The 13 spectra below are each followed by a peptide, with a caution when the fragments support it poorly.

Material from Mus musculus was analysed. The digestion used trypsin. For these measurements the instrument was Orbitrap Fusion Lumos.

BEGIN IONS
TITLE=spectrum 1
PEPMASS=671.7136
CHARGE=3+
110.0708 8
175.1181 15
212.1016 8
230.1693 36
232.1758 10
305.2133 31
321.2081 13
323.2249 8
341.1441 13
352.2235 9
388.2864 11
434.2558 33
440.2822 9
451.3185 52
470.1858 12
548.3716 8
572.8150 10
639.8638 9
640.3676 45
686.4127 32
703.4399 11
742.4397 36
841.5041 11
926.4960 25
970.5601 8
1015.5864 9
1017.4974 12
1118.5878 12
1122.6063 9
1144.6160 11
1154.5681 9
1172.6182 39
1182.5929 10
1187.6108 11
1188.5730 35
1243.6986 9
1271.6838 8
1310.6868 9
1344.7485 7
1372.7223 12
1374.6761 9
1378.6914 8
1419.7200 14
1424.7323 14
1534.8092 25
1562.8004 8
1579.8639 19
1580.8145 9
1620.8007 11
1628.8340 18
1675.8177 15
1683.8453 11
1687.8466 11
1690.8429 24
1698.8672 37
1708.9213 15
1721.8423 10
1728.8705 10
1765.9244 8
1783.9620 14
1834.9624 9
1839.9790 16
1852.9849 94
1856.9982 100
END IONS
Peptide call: (tmtpro)-ELRPNEEVTW(kyn)K(tmtpro)
Probability correct: 90%
Fragment assignments: 451.3185 = y1; 1172.6182 = b7; 742.4397 = y3; 434.2558 = b1; 686.4127 = b3-NH3; 305.2133 = whole tag; 1534.8092 = a10; 1579.8639 = y10; 341.1441 = PNE internal; 470.1858 = PNEE internal; 1372.7223 = b9; 703.4399 = b3; 841.5041 = y4; 1310.6868 = y8; 352.2235 = b3++; 1243.6986 = a8; 1562.8004 = b10; 1271.6838 = b8; 1344.7485 = a9

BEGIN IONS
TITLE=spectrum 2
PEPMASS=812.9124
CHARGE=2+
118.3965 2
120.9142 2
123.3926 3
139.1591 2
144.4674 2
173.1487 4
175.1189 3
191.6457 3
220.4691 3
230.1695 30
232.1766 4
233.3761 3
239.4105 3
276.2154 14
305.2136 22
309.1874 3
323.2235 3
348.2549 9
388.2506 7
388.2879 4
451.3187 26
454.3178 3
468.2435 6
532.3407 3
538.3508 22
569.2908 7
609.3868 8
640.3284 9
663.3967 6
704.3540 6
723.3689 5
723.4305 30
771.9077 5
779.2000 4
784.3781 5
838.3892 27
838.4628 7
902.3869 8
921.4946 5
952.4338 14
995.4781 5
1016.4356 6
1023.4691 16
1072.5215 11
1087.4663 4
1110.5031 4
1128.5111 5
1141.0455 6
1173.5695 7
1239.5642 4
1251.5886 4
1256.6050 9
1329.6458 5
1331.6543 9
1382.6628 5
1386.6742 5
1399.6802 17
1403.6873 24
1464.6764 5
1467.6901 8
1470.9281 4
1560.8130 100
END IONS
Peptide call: (tmtpro)-M(diox)TAM(ox)DNASK(tmtpro)
Probability correct: 90%
Fragment assignments: 723.4305 = y4; 838.3892 = b5-CH4SO; 451.3187 = y1; 305.2136 = whole tag; 538.3508 = y2; 1023.4691 = b7-CH4SO; 952.4338 = b6-CH4SO; 640.3284 = b3; 609.3868 = y3; 902.3869 = b5; 569.2908 = b2; 838.4628 = y5; 468.2435 = b1; 1016.4356 = b6; 921.4946 = y6-CH4SO; 723.3689 = b4-CH4SO; 1087.4663 = b7; 1110.5031 = b8-CH4SO

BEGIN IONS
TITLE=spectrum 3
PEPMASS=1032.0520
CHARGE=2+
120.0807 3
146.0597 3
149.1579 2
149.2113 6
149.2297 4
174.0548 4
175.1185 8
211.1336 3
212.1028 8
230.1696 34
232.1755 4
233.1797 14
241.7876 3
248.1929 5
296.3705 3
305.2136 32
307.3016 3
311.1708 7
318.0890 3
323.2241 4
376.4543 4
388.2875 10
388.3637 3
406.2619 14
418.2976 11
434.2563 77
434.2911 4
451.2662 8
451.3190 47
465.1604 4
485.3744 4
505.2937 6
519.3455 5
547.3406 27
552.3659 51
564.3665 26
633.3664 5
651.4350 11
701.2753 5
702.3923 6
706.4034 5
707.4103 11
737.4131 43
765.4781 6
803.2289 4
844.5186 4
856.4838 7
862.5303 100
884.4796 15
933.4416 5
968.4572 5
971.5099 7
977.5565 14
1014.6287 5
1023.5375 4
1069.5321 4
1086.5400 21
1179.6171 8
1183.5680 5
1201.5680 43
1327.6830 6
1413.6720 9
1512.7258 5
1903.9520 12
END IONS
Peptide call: (tmtpro)-ELW(kyn)FSDDPNVTK(tmtpro)
Probability correct: 90%
Fragment assignments: 862.5303 = y5; 434.2563 = b1; 552.3659 = y2; 451.3190 = y1; 737.4131 = b3; 1201.5680 = b7; 305.2136 = whole tag; 547.3406 = b2; 1086.5400 = b6; 884.4796 = b4; 977.5565 = y6; 406.2619 = a1; 651.4350 = y3; 1179.6171 = y8; 212.1028 = PN internal; 856.4838 = a4; 311.1708 = PNV internal; 971.5099 = b5; 765.4781 = y4; 519.3455 = a2; 465.1604 = FSDD internal; 1023.5375 = prec-NH3++; 844.5186 = y5-H2O; 434.2911 = y1-NH3; 120.0807 = imm(F)

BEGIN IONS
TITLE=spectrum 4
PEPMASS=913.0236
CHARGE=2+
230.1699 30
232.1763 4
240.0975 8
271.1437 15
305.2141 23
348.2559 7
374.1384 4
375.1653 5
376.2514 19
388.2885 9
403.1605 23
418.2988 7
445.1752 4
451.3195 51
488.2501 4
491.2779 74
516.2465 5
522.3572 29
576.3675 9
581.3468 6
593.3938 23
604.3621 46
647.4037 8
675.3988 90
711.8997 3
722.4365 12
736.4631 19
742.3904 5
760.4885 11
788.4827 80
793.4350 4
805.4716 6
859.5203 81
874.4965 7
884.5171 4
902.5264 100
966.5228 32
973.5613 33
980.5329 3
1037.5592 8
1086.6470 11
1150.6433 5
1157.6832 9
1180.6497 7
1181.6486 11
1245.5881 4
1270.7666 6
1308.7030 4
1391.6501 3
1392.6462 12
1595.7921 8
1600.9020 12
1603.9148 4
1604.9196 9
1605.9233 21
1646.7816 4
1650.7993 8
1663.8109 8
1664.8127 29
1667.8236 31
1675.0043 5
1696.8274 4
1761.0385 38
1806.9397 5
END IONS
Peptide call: (tmtpro)-ADIALAPM(ox)EAAK(tmtpro)
Probability correct: 80%
Not ruled out: (tmtpro)-ADIALAP(ox)MEAAK(tmtpro) (20%)
The doubt is over which residue is modified.
Fragment assignments for the leading candidate: 902.5264 = y6-CH4SO; 675.3988 = b4; 859.5203 = b6; 788.4827 = b5; 491.2779 = b2; 451.3195 = y1; 604.3621 = b3; 973.5613 = y7-CH4SO; 966.5228 = y6; 522.3572 = y2; 305.2141 = whole tag; 593.3938 = y3; 376.2514 = b1; 722.4365 = y4; 760.4885 = a5; 1086.6470 = y8-CH4SO; 1157.6832 = y9-CH4SO; 576.3675 = a3; 1037.5592 = y7; 647.4037 = a4; 348.2559 = a1; 1270.7666 = y10-CH4SO; 805.4716 = y5-CH4SO; 1150.6433 = y8; 374.1384 = PM(ox)E internal; 445.1752 = APM(ox)E internal

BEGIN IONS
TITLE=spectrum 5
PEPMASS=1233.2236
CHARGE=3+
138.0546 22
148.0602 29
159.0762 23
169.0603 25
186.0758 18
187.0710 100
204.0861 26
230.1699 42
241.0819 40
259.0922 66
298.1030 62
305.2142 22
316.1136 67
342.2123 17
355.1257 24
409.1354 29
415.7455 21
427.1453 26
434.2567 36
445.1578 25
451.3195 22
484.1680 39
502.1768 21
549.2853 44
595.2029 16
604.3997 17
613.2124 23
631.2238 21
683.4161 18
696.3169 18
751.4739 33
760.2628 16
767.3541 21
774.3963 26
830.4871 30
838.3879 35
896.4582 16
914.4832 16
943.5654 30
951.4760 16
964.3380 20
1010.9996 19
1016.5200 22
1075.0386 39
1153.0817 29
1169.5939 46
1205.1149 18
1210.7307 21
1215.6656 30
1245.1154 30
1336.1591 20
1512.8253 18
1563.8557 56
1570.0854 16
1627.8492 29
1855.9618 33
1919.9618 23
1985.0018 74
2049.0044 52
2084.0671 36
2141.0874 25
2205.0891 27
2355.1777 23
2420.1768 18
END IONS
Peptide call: (tmtpro)-EDM(ox)AALEK(tmtpro)DYEEVGVDSVEGEGEEEGEE
Probability correct: 90%
Fragment assignments: 1985.0018 = b12-CH4SO; 316.1136 = y3-H2O; 259.0922 = y2-H2O; 1563.8557 = b9-CH4SO; 2049.0044 = b12; 549.2853 = b2; 2084.0671 = b13-CH4SO; 434.2567 = b1; 838.3879 = b5; 1855.9618 = b11-CH4SO; 1627.8492 = b9; 148.0602 = y1; 2205.0891 = b14; 774.3963 = b5-CH4SO; 2141.0874 = b14-CH4SO; 445.1578 = y4-H2O; 1919.9618 = b11; 2355.1777 = b16-CH4SO; 1016.5200 = b7-CH4SO; 305.2142 = whole tag; 767.3541 = b4; 964.3380 = y9; 696.3169 = b3; 1512.8253 = b8; 760.2628 = y7-H2O; 951.4760 = b6

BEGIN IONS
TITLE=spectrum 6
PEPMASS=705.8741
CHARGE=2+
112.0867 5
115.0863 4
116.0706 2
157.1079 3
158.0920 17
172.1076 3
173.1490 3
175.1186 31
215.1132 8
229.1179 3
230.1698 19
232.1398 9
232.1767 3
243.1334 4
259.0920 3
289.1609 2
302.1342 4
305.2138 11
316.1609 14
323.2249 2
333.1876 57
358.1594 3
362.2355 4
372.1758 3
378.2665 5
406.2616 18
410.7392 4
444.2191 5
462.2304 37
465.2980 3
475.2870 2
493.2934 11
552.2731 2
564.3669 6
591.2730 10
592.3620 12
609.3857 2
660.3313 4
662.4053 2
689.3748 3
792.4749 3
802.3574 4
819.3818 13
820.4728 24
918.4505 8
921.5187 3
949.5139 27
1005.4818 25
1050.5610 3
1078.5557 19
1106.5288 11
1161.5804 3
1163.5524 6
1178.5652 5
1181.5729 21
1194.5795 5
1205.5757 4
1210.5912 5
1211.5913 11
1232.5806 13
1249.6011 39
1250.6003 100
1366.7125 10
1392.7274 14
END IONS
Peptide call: (tmtpro)-TSVDLEETGR
Probability correct: 99%
Fragment assignments: 333.1876 = y3; 462.2304 = y4; 175.1186 = y1; 949.5139 = b6; 1005.4818 = y9; 820.4728 = b5; 1078.5557 = b7; 406.2616 = b1; 158.0920 = y1-NH3; 316.1609 = y3-NH3; 819.3818 = y7; 592.3620 = b3; 493.2934 = b2; 305.2138 = whole tag; 591.2730 = y5; 232.1398 = y2; 215.1132 = y2-NH3; 918.4505 = y8; 564.3669 = a3; 112.0867 = imm(R-NH3); 378.2665 = a1; 444.2191 = y4-H2O; 802.3574 = y7-NH3; 302.1342 = SVD internal; 243.1334 = LE internal; 157.1079 = y1-H2O; 792.4749 = a5; 358.1594 = DLE internal; 921.5187 = a6; 689.3748 = b4-H2O; 259.0920 = EE internal; 1050.5610 = a7; 229.1179 = DL internal; 465.2980 = a2; 372.1758 = LEE internal; 475.2870 = b2-H2O

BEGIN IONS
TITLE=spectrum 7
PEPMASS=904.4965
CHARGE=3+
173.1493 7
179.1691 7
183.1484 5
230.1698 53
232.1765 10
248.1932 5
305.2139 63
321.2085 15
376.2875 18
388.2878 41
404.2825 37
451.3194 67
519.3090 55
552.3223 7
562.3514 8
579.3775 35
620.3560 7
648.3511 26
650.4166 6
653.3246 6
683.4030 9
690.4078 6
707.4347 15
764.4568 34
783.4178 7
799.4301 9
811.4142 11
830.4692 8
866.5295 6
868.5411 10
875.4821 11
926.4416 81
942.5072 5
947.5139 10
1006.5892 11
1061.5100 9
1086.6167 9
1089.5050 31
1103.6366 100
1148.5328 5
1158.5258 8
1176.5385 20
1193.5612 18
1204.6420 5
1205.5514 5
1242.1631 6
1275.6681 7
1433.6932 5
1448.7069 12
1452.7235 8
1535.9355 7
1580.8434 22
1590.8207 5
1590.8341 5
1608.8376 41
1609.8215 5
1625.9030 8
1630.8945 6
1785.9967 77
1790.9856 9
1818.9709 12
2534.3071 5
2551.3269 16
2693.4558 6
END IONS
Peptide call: (tmtpro)-VDEYDYSK(tmtpro)PIQ(deam)GQQK(tmtpro)
Probability correct: 98%
Fragment assignments: 1103.6366 = y7; 926.4416 = b5; 451.3194 = y1; 305.2139 = whole tag; 519.3090 = b2; 1608.8376 = b8; 404.2825 = b1; 579.3775 = y2; 764.4568 = y4; 1089.5050 = b6; 648.3511 = b3; 1580.8434 = a8; 1176.5385 = b7; 376.2875 = a1; 707.4347 = y3; 1818.9709 = b10; 1006.5892 = y6; 811.4142 = b4; 1086.6167 = y7-NH3; 1061.5100 = a6; 683.4030 = YSK(tmtpro) internal; 1790.9856 = a10; 1158.5258 = b7-H2O; 562.3514 = y2-NH3; 552.3223 = y7++; 1535.9355 = y8; 783.4178 = a4; 620.3560 = a3; 653.3246 = PIQ(deam)GQQ internal; 690.4078 = y3-NH3; 1590.8341 = b8-H2O

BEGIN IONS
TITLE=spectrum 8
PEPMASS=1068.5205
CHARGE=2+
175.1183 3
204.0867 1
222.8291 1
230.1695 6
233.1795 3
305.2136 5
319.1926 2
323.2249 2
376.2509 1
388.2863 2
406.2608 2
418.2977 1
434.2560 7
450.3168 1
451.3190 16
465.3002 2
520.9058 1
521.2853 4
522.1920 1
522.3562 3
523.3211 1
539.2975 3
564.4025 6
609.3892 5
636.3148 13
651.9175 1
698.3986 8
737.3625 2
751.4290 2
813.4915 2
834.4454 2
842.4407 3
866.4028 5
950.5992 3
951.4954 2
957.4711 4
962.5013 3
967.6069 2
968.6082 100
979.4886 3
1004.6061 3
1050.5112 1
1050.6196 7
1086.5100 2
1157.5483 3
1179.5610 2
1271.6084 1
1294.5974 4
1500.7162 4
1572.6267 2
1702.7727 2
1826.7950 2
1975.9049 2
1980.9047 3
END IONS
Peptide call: [+304.2071]-ESN[+0.9840]TELAEDC[+45.9877]EIK[+304.2071]
Probability correct: 90%
Fragment assignments: 451.3190 = y1; 636.3148 = b3; 434.2560 = b1; 564.4025 = y2; 305.2136 = whole tag; 866.4028 = b5; 1500.7162 = y10; 957.4711 = y5; 1294.5974 = b9; 521.2853 = b2; 842.4407 = y4; 1157.5483 = y7; 979.4886 = b6; 1572.6267 = b11; 737.3625 = b4; 1702.7727 = y12; 951.4954 = a6; 406.2608 = a1; 1086.5100 = y6; 1179.5610 = b8

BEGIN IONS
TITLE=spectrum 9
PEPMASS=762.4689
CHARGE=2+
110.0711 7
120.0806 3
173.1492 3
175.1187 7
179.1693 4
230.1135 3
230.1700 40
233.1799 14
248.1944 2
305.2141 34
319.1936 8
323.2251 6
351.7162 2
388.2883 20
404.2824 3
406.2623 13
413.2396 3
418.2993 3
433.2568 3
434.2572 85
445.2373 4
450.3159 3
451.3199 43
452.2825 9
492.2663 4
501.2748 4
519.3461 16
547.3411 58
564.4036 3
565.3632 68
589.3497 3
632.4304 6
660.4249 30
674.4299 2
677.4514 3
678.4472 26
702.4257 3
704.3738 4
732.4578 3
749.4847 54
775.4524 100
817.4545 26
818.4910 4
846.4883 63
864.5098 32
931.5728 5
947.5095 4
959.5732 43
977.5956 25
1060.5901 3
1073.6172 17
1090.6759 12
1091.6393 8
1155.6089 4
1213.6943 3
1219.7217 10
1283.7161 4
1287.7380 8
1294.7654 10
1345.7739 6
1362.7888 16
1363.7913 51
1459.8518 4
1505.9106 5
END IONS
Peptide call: (tmtpro)-Q(deam)IIDAINK(tmtpro)
Probability correct: 99%
Fragment assignments: 775.4524 = b4; 434.2572 = b1; 565.3632 = y2; 846.4883 = b5; 547.3411 = b2; 749.4847 = y4; 451.3199 = y1; 959.5732 = b6; 305.2141 = whole tag; 864.5098 = y5; 660.4249 = b3; 678.4472 = y3; 977.5956 = y6; 1073.6172 = b7; 519.3461 = a2; 406.2623 = a1; 1090.6759 = y7; 632.4304 = a3; 931.5728 = a6; 818.4910 = a5; 413.2396 = IIDA internal; 732.4578 = y4-NH3

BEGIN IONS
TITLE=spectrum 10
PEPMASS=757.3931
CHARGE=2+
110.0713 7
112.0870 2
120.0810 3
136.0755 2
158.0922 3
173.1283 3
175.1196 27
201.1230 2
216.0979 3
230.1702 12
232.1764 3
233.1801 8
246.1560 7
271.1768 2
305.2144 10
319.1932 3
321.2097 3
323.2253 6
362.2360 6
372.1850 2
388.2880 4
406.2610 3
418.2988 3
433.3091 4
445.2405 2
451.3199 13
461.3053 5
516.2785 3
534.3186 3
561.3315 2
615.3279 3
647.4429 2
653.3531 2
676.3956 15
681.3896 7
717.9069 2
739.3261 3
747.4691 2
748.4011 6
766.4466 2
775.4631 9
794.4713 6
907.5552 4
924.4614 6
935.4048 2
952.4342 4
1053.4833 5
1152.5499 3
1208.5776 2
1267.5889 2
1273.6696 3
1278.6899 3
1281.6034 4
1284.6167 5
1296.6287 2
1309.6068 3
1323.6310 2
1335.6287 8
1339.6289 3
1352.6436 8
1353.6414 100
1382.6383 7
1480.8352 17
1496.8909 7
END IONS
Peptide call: [+304.2071]-GVTNVC[+45.9877]QSSLR
Probability correct: 90%
Fragment assignments: 175.1196 = y1; 676.3956 = b4; 305.2144 = whole tag; 775.4631 = b5; 362.2360 = b1; 924.4614 = b6; 461.3053 = b2; 1053.4833 = y9; 952.4342 = y8; 433.3091 = a2; 158.0922 = y1-NH3; 1152.5499 = y10; 739.3261 = y6; 747.4691 = a5; 445.2405 = y4-NH3; 1208.5776 = b9-H2O; 271.1768 = y2-NH3; 112.0870 = imm(R-NH3); 935.4048 = y8-NH3

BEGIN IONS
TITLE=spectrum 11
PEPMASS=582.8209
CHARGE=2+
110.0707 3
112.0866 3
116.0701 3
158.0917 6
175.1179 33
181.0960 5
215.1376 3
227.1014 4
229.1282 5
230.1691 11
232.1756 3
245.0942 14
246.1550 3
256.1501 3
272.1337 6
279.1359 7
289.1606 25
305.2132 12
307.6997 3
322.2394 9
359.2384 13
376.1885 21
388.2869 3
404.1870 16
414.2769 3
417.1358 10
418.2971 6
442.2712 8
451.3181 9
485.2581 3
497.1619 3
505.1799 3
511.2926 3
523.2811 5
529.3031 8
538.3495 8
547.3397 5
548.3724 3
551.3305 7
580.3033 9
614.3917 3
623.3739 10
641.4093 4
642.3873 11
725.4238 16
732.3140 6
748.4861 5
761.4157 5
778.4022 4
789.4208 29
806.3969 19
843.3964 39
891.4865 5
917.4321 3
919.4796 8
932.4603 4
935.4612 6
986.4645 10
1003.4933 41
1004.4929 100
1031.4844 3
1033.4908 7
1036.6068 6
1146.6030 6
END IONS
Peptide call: (tmtpro)-W(diox)GPELAR
Probability correct: 90%
Fragment assignments: 175.1179 = y1; 806.3969 = b4; 359.2384 = y3; 305.2132 = whole tag; 580.3033 = b2; 919.4796 = b5; 158.0917 = y1-NH3; 523.2811 = b1; 229.1282 = y2-NH3; 891.4865 = a5; 778.4022 = a4; 246.1550 = y2; 112.0866 = imm(R-NH3)

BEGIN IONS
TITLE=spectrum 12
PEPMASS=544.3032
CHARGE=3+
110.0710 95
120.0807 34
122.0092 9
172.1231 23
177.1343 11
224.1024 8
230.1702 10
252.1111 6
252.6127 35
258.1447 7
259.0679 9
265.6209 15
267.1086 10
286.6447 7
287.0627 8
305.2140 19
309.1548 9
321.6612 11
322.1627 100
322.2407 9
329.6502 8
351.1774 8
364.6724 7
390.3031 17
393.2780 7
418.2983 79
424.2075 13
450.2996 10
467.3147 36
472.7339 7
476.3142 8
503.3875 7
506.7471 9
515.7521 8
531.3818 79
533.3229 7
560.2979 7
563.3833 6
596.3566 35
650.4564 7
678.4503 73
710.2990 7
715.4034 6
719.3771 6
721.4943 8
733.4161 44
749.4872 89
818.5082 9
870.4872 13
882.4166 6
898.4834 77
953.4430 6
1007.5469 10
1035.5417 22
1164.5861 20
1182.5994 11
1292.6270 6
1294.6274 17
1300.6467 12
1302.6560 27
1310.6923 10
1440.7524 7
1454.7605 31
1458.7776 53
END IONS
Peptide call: no confident match

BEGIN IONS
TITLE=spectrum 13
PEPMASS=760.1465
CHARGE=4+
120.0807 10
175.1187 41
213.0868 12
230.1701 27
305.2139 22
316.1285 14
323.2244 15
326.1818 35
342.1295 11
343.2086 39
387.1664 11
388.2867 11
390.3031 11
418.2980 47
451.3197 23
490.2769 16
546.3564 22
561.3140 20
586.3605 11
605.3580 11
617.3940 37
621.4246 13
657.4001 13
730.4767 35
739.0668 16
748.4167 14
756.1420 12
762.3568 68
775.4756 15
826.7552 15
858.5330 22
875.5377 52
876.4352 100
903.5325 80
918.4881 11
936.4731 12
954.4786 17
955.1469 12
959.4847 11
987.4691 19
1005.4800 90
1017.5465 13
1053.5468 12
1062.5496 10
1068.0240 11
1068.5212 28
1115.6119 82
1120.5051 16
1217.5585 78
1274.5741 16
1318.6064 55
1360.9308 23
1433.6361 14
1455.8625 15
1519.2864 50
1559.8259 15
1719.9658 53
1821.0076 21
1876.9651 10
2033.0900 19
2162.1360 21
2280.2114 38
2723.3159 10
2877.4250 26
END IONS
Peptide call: (tmtpro)-RAAATQPDGK(tmtpro)DTPDEPW(diox)AFPAR
Probability correct: 90%
Fragment assignments: 876.4352 = y7; 1005.4800 = y8; 1115.6119 = b8; 903.5325 = b6; 1217.5585 = y10; 762.3568 = y6-NH3; 1318.6064 = y11; 1719.9658 = b11; 875.5377 = a6; 1519.2864 = prec++; 175.1187 = y1; 343.2086 = y3; 326.1818 = y3-NH3; 305.2139 = whole tag; 2162.1360 = b15; 1821.0076 = b12; 561.3140 = y5; 2033.0900 = b14; 987.4691 = y8-H2O; 1120.5051 = y9; 490.2769 = y4; 775.4756 = b5; 1433.6361 = y12; 316.1285 = PW(diox) internal; 657.4001 = b4-NH3; 955.1469 = b21+++; 213.0868 = PD internal; 342.1295 = PDE internal; 918.4881 = PDGK(tmtpro)DT internal; 387.1664 = PW(diox)A internal; 1068.0240 = y16++; 605.3580 = DGK(tmtpro) internal; 586.3605 = b3-NH3; 120.0807 = imm(F)